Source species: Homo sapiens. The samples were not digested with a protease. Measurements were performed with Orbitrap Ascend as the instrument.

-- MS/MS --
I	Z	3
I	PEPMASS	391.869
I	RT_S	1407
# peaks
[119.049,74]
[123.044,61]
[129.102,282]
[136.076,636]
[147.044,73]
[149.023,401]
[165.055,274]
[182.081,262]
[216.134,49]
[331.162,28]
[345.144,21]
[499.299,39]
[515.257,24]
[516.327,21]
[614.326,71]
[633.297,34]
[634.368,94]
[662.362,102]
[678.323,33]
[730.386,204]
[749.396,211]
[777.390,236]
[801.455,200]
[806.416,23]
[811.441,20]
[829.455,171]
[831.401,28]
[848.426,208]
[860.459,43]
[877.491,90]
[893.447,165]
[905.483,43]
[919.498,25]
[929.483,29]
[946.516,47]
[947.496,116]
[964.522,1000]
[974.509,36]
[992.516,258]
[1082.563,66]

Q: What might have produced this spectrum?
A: SKDKRDVYY
ID confidence: 99%

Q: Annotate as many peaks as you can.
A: 182.081 y1, 345.144 y2, 216.134 b2, 331.162 b3, 730.386 b6, 829.455 b7, 992.516 b8, 811.441 b7-18, 974.509 b8-18, 801.455 a7, 964.522 a8, 499.299 internal-KRDV, 515.257 internal-DKRD, 136.076 Y immonium

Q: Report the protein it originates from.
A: tRNA (cytidine(32)/guanosine(34)-2'-O)-methyltransferase (FTSJ1, Q9UET6), residues 5 to 13.

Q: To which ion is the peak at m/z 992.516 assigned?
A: That's b8 at m/z 992.516, in other words the first 8 residues (SKDKRDVY), charge 1+.

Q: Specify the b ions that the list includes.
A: b2, b3, b6, b7 and b8.

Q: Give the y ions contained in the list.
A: y1 and y2.